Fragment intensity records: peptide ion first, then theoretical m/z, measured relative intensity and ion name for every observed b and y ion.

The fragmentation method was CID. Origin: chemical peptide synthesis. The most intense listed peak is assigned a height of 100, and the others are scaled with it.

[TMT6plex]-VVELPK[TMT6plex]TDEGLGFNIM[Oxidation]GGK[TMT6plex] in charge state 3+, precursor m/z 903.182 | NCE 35
329.239[11] (b1)
376.276[5] (y1)
428.307[10] (b2)
433.297[4] (y2)
490.319[16] (y3)
557.350[26] (b3)
562.876[6] (b6++)
591.331[2] (y9++)
613.400[5] (b7++)
619.842[2] (y10++)
637.354[10] (y4)
670.434[100] (b4)
684.363[1] (y11++)
735.434[28] (b9++)
750.438[5] (y5)
763.945[17] (b10++)
792.400[1] (y13++)
820.487[35] (b11++)
848.998[14] (b12++)
864.481[8] (y6)
922.532[15] (b13++)
971.029[5] (y14++)
979.554[57] (b14++)
1011.549[7] (y7)
1019.556[26] (y15++)
1036.096[44] (b15++)
1068.571[12] (y8)
1076.098[15] (y16++)
1109.613[11] (b16++)
1124.744[2] (b6)
1138.124[1] (b17++)
1140.619[11] (y17++)
1166.635[4] (b18++)
1181.655[4] (y9)
1190.153[29] (y18++)
1225.792[1] (b7)
1238.677[9] (y10)
1340.819[4] (b8)
1367.719[15] (y11)
1469.862[2] (b9)
1482.746[1] (y12)
1583.794[1] (y13)
1639.967[1] (b11)

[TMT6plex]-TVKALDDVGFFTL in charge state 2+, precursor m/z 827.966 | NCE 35
380.218[5] (y3)
486.782[3] (b7++)
527.286[5] (y4)
558.381[10] (b3)
564.827[3] (b9++)
584.308[10] (y5)
613.327[3] (y11++)
629.418[21] (b4)
638.361[13] (b10++)
662.861[10] (y12++)
683.376[8] (y6)
711.895[41] (b11++)
742.502[10] (b5)
762.419[100] (b12++)
798.403[18] (y7)
857.529[8] (b6)
913.430[5] (y8)
972.556[8] (b7)
1026.514[5] (y9)
1071.625[41] (b8)
1097.551[5] (y10)
1128.646[13] (b9)
1275.715[26] (b10)
1422.783[8] (b11)

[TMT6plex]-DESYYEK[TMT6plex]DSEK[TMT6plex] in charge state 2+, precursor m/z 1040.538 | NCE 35
345.197[6] (b1)
376.276[15] (y1)
474.240[7] (b2)
505.318[3] (y2)
532.821[4] (y5++)
561.272[7] (b3)
592.350[77] (y3)
597.343[1] (y6++)
678.874[3] (y7++)
687.353[4] (b7++)
707.377[13] (y4)
724.335[9] (b4)
744.867[33] (b8++)
760.406[6] (y8++)
788.383[4] (b9++)
803.922[29] (y9++)
852.904[15] (b10++)
868.443[100] (y10++)
887.398[11] (b5)
1016.441[21] (b6)
1064.635[24] (y5)
1193.678[11] (y6)
1356.741[14] (y7)
1373.699[7] (b7)
1488.726[75] (b8)
1519.804[5] (y8)
1575.758[4] (b9)
1606.836[8] (y9)
1704.801[7] (b10)
1735.879[4] (y10)

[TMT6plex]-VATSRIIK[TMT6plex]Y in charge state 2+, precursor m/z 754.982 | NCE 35
329.239[13] (b1)
372.732[2] (b5++)
400.276[7] (b2)
485.816[2] (b7++)
501.323[4] (b3)
504.824[2] (y6++)
539.339[20] (y2)
555.348[2] (y7++)
588.355[2] (b4)
590.866[2] (y8++)
652.423[11] (y3)
664.445[100] (b8++)
744.457[5] (b5)
765.507[10] (y4)
857.541[4] (b6)
921.608[2] (y5)
970.625[13] (b7)
1008.640[5] (y6)
1109.688[8] (y7)
1180.725[22] (y8)

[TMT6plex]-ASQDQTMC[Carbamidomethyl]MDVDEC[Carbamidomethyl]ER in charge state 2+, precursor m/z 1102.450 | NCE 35
388.239[5] (b2)
464.192[14] (y3)
516.298[11] (b3)
593.235[68] (y4)
631.325[100] (b4)
708.262[13] (y5)
759.383[19] (b5)
807.330[94] (y6)
844.805[2] (y13++)
860.431[19] (b6)
922.357[14] (y7)
952.350[1] (y15++)
991.472[22] (b7)
1053.398[14] (y8)
1151.502[15] (b8)
1213.428[21] (y9)
1282.543[11] (b9)
1344.469[18] (y10)
1397.570[80] (b10)
1445.516[17] (y11)
1496.638[13] (b11)
1573.575[37] (y12)
1611.665[60] (b12)
1688.602[9] (y13)
1740.708[12] (b13)
1816.661[3] (y14)
1900.738[1] (b14)
1903.693[10] (y15)

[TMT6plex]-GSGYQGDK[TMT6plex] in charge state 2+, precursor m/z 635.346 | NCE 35
287.192[3] (b1)
374.224[6] (b2)
376.276[88] (y1)
431.245[4] (b3)
491.303[5] (y2)
492.253[1] (y7++)
548.324[16] (y3)
594.308[13] (b4)
676.383[8] (y4)
722.367[12] (b5)
779.389[2] (b6)
839.446[4] (y5)
894.415[100] (b7)
896.468[9] (y6)
983.500[6] (y7)

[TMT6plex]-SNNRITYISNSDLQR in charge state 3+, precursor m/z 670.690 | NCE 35
317.202[2] (b1)
351.198[7] (b4++)
416.262[46] (y3)
431.245[2] (b2)
458.264[2] (b6++)
531.289[2] (y4)
539.796[10] (b7++)
545.288[2] (b3)
596.338[10] (b8++)
618.321[4] (y5)
639.854[5] (b9++)
655.341[1] (y11++)
696.875[6] (b10++)
732.363[6] (y6)
733.392[4] (y12++)
740.391[6] (b11++)
790.413[4] (y13++)
797.905[100] (b12++)
819.396[20] (y7)
847.434[2] (y14++)
854.447[17] (b13++)
915.521[2] (b6)
918.476[27] (b14++)
932.480[8] (y8)
1078.584[2] (b7)
1095.543[5] (y9)
1191.668[1] (b8)
1196.591[4] (y10)
1309.675[4] (y11)

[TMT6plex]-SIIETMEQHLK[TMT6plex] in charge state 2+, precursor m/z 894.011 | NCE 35
317.202[27] (b1)
376.276[98] (y1)
430.286[61] (b2)
442.264[2] (y5++)
489.360[79] (y2)
543.370[57] (b3)
558.308[3] (y7++)
622.829[4] (y8++)
626.419[52] (y3)
649.834[24] (b9++)
672.413[81] (b4)
679.371[6] (y9++)
706.376[11] (b10++)
735.913[13] (y10++)
754.477[49] (y4)
773.461[51] (b5)
883.520[37] (y5)
904.501[26] (b6)
1014.560[40] (y6)
1033.544[79] (b7)
1115.608[100] (y7)
1161.602[66] (b8)
1244.651[79] (y8)
1298.661[42] (b9)
1357.735[52] (y9)
1411.745[47] (b10)
1470.819[17] (y10)

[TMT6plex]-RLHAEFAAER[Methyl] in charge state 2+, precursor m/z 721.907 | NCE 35
304.164[4] (y5++)
318.177[4] (y2)
368.685[3] (y6++)
386.271[39] (b1)
389.214[3] (y3)
418.751[12] (b5++)
460.251[11] (y4)
472.733[3] (y8++)
492.285[18] (b6++)
499.355[9] (b2)
527.803[37] (b7++)
529.275[13] (y9++)
563.322[16] (b8++)
607.320[78] (y5)
627.843[96] (b9++)
636.414[37] (b3)
707.451[30] (b4)
736.362[4] (y6)
807.400[16] (y7)
836.494[56] (b5)
944.458[31] (y8)
983.562[7] (b6)
1054.599[16] (b7)
1057.542[66] (y9)
1125.637[12] (b8)
1254.679[100] (b9)